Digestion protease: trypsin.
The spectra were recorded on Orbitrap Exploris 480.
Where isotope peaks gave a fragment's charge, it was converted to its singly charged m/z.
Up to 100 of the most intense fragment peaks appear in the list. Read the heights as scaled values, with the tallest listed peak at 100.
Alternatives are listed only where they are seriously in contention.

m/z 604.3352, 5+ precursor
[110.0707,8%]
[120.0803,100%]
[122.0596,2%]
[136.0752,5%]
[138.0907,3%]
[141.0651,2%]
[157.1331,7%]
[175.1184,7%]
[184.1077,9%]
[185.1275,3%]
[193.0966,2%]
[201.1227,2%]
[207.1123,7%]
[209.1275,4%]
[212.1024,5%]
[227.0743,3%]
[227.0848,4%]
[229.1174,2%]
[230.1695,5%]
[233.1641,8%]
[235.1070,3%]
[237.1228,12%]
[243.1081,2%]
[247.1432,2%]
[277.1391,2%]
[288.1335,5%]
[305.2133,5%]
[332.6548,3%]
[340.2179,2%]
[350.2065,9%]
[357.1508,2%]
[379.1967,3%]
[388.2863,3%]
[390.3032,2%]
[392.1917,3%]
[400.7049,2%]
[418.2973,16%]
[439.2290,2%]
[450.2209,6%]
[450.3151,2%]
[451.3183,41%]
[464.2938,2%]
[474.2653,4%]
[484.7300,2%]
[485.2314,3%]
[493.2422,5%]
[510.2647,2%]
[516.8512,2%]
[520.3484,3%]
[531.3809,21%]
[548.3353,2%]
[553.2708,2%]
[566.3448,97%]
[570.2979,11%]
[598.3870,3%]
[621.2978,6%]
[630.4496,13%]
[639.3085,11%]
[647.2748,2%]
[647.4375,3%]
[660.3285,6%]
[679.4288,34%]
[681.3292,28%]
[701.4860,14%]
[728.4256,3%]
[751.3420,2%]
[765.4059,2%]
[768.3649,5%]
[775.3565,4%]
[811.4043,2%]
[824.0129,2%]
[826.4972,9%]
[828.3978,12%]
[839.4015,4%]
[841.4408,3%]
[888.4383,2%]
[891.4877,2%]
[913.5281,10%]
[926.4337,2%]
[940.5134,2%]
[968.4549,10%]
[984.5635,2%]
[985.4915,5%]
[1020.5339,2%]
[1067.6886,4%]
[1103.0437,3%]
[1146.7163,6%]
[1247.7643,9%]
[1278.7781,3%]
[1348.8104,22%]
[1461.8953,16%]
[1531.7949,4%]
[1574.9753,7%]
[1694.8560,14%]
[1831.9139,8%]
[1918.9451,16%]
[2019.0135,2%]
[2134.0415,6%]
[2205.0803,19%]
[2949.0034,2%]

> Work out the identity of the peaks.
110.0707 (immonium H), 136.0752 (immonium Y), 175.1184 (y(1)), 305.2133 (intact tag), 390.3032 (a(1)), 418.2973 (b(1)), 474.2653 (y(4)), 531.3809 (b(2)), 553.2708 (y(10)-NH3(2+)), 630.4496 (b(3)), 660.3285 (y(6)), 701.4860 (b(4)), 775.3565 (y(7)), 888.4383 (y(8)), 985.4915 (y(9)), 1531.7949 (y(14)), 1694.8560 (y(15)), 1831.9139 (y(16)), 1918.9451 (y(17))

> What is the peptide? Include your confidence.
- [+304.2071]-LIVAIADVSHYVRPGHPLDADAIDR, 0.99

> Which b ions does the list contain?
b1, b2, b3 and b4.

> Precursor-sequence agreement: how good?
Referenced to the computed m/z of 604.3357, the error is -0.8 ppm.

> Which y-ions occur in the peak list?
y1, y4, y6, y7, y8, y9, y14, y15, y16 and y17.

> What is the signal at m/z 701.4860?
Peak at m/z 701.4860, assigned b(4): the first 4 residues (LIVA), charge 1+.